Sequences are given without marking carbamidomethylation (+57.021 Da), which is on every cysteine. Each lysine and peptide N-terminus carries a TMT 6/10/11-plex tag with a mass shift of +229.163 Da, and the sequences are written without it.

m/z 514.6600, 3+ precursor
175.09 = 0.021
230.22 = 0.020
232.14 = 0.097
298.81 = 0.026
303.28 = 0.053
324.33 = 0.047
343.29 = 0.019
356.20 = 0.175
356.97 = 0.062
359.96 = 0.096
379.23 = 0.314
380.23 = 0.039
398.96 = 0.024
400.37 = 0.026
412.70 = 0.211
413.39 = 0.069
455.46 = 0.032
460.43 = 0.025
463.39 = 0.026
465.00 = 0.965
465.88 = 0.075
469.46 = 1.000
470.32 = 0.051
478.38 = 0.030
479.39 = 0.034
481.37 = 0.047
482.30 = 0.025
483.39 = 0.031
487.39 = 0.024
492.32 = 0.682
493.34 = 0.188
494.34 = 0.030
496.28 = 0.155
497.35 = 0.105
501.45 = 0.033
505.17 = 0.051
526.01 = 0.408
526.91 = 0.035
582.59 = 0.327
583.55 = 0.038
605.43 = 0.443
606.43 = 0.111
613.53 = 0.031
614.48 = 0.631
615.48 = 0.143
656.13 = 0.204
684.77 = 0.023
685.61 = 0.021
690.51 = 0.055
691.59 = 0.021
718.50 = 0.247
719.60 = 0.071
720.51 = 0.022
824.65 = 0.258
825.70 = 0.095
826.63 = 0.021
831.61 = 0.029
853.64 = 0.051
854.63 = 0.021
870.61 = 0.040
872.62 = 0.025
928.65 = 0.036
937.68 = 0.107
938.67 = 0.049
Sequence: GLTIPILLLM(+15.99)GR
Match confidence: 0.99
Precursor mass error: +0.3 ppm
Share of listed intensity explained: 84%
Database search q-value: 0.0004
Taxon: Synechococcus elongatus
Precursor neutral mass: 1540.958 Da
Marked peaks:
- y1, 175.09
- y2, 232.14
- y5(2+), 303.28
- b5(2+), 356.20
- y6(2+), 359.96
- y3, 379.23
- y3 M+1, 380.23
- b2, 400.37
- b6(2+), 412.70
- y8(2+), 465.00
- b7(2+), 469.46
- b3-H2O, 483.39
- y4, 492.32
- y4 M+1, 493.34
- b3, 501.45
- b8(2+), 526.01
- b9(2+), 582.59
- y5, 605.43
- y5 M+1, 606.43
- b4, 614.48
- b4 M+1, 615.48
- b10(2+), 656.13
- y6, 718.50
- y6 M+1, 719.60
- b6, 824.65
- b6 M+1, 825.70
- y7, 831.61
- y8, 928.65
- b7, 937.68
- b7 M+1, 938.67

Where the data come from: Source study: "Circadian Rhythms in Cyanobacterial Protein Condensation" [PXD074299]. The sample was sourced from Synechococcus elongatus PCC 7942 = FACHB-805. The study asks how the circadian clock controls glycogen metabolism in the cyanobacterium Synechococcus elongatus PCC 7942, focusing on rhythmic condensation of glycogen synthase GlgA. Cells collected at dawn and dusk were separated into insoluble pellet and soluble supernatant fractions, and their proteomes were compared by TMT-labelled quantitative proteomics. The sample: strain: PCC 7942; time: dusk; extract: soluble supernatant fraction. Proteins were subjected to digestion with trypsin. Instrument: Orbitrap Fusion Lumos, CID. Low-resolution MS/MS; allow 0.5 m/z on fragment masses.